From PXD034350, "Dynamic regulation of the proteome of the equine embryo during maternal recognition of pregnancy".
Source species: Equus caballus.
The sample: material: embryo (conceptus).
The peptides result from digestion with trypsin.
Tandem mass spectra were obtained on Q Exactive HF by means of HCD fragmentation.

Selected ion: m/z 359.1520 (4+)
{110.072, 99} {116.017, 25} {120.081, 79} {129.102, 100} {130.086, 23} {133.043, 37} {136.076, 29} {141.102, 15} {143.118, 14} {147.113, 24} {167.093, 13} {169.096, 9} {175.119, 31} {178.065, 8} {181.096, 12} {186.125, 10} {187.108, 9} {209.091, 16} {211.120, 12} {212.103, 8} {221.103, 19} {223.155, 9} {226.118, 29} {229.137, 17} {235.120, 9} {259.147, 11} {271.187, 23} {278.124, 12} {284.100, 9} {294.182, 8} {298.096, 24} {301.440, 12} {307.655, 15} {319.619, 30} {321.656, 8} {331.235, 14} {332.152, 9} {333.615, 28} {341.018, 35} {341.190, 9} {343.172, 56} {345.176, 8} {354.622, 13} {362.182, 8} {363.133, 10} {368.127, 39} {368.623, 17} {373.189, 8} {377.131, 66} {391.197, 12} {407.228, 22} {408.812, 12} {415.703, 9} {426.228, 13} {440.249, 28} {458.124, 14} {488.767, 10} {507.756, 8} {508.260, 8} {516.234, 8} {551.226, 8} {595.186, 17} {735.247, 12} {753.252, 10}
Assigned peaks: y2 +KF = 294.182; b3 +C(cam)C(cam)H = 458.124; b4 +H = 595.186; b4++ = 298.096; b5++ +A = 333.615; b6 +S = 753.252; b6++ = 377.131; y3-NH3 = 391.197; y4-NH3 = 551.226; b6-H2O = 735.247; b6-H2O++ = 368.127; a1 = 133.043; imm H = 110.072; imm F = 120.081
Suggested sequence: C(cam)C(cam)HHASLC(cam)NKF
Reliability: 98%
Calculated mass: 1432.5798 Da | Explained intensity: 34% | Protein's organism: Equus caballus | Measured neutral mass: 1432.579 Da | Residues whose order the peaks leave open: C1-H3, L7-N9, K10-F11